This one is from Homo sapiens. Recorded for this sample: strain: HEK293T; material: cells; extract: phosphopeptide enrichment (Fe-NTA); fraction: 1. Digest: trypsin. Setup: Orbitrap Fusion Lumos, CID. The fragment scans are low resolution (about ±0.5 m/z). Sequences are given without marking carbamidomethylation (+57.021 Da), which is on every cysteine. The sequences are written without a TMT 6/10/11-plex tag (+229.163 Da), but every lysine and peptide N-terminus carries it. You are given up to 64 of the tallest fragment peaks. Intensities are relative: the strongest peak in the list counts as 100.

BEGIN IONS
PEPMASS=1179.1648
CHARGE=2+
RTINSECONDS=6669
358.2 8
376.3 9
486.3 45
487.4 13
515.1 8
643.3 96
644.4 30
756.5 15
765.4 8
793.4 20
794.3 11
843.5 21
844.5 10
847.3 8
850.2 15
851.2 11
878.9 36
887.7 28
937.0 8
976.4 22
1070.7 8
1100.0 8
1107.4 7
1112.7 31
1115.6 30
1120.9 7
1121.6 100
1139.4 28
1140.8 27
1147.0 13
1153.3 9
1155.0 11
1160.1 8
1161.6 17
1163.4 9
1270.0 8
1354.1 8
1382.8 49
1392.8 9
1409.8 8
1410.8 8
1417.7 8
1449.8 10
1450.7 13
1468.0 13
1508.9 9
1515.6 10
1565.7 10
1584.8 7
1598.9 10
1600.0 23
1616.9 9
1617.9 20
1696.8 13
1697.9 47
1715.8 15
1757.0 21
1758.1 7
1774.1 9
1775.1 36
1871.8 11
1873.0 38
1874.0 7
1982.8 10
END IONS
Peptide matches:
1) QQPPLGPSSS[Phospho]LLSLPGLK, 65%
2) QQPPLGPSS[Phospho]SLLSLPGLK, 15%
3) QQPPLGPS[Phospho]SSLLSLPGLK, 10%
4) QQPPLGPSSSLLS[Phospho]LPGLK, 5%
Localization is not certain.
Protein match: TBC1 domain family member 10B (TBC1D10B, Q4KMP7); Precursor neutral mass: 2356.315 Da
Fragment annotation (first sequence):
- 376.3: y1
- 643.3: y4
- 756.5: y5
- 843.5: y6
- 1410.8: y11
- 1775.1: y15
- 937.0: y16 2+
- 486.3: b2
- 793.4: b5
- 1121.6: b9
- 1392.8: y11-H2O
- 1409.8: y12-H3PO4
- 1757.0: y15-H2O
- 878.9: y15-H2O 2+
- 1774.1: y16-H3PO4
- 1584.8: b13-NH3
- 1616.9: b14-H3PO4
- 1696.8: b14-H2O
- 1697.9: b14-NH3
- 765.4: a5
- 887.7: y16-H3PO4 2+ or y15 2+
- 487.4: b2 M+1
- 644.4: y4 M+1
- 794.3: b5 M+1
- 844.5: y6 M+1
- 1758.1: y15-H2O M+1